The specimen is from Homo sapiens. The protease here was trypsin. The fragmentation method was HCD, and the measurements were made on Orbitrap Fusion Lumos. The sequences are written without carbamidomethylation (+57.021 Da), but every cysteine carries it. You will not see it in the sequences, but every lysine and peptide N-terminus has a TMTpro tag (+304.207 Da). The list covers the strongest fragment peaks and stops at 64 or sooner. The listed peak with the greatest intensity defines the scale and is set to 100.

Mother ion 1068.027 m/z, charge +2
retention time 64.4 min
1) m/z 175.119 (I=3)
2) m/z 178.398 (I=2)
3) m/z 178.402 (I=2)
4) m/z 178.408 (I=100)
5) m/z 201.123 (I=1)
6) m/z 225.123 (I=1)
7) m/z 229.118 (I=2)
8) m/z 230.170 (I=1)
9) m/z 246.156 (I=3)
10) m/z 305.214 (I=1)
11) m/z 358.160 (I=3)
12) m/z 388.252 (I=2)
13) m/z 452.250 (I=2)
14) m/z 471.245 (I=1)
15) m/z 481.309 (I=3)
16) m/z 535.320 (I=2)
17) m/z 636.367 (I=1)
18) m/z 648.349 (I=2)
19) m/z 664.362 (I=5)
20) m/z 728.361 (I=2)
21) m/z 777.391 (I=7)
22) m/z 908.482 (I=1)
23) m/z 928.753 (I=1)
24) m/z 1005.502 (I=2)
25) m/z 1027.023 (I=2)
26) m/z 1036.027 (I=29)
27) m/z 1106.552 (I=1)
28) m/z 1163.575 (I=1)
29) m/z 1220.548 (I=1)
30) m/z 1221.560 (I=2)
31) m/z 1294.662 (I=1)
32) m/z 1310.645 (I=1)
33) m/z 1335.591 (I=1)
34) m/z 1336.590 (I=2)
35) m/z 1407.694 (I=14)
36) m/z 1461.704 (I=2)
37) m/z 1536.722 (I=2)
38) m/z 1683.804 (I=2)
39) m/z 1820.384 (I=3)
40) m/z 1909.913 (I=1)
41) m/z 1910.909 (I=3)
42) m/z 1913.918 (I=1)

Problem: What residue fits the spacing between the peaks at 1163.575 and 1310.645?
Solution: It works out to 147.070, which fits phenylalanine (F) (residue mass 147.068).

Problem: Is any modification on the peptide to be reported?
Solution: Yes, this peptide has oxidation on M1.

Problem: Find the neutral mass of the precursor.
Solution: Multiplying (m/z − 1.00728) by 2 gives a neutral mass of 2134.039 Da.

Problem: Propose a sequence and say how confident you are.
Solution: M(ox)FEPFGTIDECTVLR (confidence 99%)

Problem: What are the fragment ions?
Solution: y1 at 175.119; cleaved tag at 305.214; b1 at 452.250; b2-CH4SO at 535.320; y5 at 648.349; b3-CH4SO at 664.362; b3 at 728.361; y6 at 777.391; b5-CH4SO at 908.482; y8 at 1005.502; precursor-CH4SO++ at 1036.027; y9 at 1106.552; y10 at 1163.575; b9-CH4SO at 1294.662; y11 at 1310.645; y12 at 1407.694; y14 at 1683.804

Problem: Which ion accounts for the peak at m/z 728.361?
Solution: The ion b3 gives the peak at m/z 728.361; it corresponds to the first 3 residues (MFE), charge 1+.

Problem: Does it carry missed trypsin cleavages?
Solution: No, none.